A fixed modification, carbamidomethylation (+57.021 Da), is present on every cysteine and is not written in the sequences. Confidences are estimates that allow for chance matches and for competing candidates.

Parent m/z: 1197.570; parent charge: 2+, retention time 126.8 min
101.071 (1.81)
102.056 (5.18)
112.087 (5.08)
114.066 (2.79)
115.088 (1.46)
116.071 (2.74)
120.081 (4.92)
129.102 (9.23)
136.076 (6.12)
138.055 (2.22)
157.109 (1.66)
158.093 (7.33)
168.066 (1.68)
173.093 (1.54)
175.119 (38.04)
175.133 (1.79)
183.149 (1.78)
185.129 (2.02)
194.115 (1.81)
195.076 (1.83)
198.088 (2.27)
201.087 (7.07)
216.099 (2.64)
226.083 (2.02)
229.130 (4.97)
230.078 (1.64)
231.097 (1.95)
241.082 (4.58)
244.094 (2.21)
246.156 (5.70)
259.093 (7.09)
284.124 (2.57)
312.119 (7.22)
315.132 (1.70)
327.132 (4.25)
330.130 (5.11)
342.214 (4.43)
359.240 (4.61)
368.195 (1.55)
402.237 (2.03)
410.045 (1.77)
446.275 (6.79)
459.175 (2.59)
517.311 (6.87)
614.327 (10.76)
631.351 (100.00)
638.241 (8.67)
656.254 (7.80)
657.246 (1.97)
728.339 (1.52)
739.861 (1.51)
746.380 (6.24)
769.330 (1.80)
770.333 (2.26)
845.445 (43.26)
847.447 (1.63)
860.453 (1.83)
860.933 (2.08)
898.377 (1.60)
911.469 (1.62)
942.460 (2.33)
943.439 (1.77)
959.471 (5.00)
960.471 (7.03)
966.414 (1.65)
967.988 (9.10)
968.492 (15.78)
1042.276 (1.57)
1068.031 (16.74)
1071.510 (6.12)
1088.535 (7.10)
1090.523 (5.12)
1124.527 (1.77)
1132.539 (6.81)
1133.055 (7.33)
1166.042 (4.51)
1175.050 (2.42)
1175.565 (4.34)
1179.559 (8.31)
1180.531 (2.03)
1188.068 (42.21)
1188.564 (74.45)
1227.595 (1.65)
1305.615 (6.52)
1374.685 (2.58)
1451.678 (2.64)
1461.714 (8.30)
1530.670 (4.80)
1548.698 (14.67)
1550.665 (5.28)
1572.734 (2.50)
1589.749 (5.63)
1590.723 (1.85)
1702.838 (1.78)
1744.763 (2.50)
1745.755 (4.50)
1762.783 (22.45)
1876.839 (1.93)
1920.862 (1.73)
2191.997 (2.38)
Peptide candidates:
* EEAENTLQSFRQDVDNASLAR selected as M+1 | 0.90
Organism: Homo sapiens
Measured neutral mass: 2393.125 Da (M+1 peak)
Order not shown by the fragments: N5-T6, L7-Q8, S9-R11
Peak annotations: 175.119 y(1) +R, 246.156 y(2) +A, 359.240 y(3) +L, 446.275 y(4) +S, 517.311 y(5) +A, 631.351 y(6) +N, 746.380 y(7) +D, 845.445 y(8) +V, 960.471 y(9) +D, 1088.535 y(10) +Q, 739.861 y(13)^2 +SFR, 860.453 y(15)^2 +LQ, 967.988 y(17)^2 +NT, 1068.031 y(19)^2 +AE, 1132.539 y(20)^2 +E, 259.093 b(2) +EE, 330.130 b(3) +A, 459.175 b(4) +E, 1305.615 b(11), 1548.698 b(13) +QD, 1762.783 b(15) +VD, 1876.839 b(16) +N, 157.109 y(1)-18, 158.093 y(1)-17, 229.130 y(2)-17, 342.214 y(3)-17, 614.327 y(6)-17, 942.460 y(9)-18, 943.439 y(9)-17, 1071.510 y(10)-17, 1227.595 y(11)-17, 1374.685 y(12)-17, 1461.714 y(13)-17, 1589.749 y(14)-17, 1702.838 y(15)-17, 959.471 y(17)-17^2, 241.082 b(2)-18, 312.119 b(3)-18, 656.254 b(6)-18, 657.246 b(6)-17, 769.330 b(7)-18, 770.333 b(7)-17, 898.377 b(8)-17, 1530.670 b(13)-18, 1744.763 b(15)-18, 1745.755 b(15)-17, 102.056 a(1), 231.097 a(2), 1188.068 p-18^2, 1188.564 p-17^2, 173.093 internal EA-28, 185.129 internal LA, 198.088 internal NT-18, 201.087 internal EA, 216.099 internal NT, 226.083 internal EN-18, 230.078 internal DN, 244.094 internal EN, 315.132 internal AEN, 101.071 Imm-Q, 112.087 Imm-R-17, 120.081 Imm-F, 968.492 y(17)^2 13C

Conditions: The sample comes from Homo sapiens. Sample conditions: material: peripheral blood mononuclear cells; treatment: inflammatory stimulation plus dexamethasone; extract: nuclear proteins; method: Q Exactive LC-MS/MS. Protease used: trypsin. Spectra were acquired by HCD fragmentation.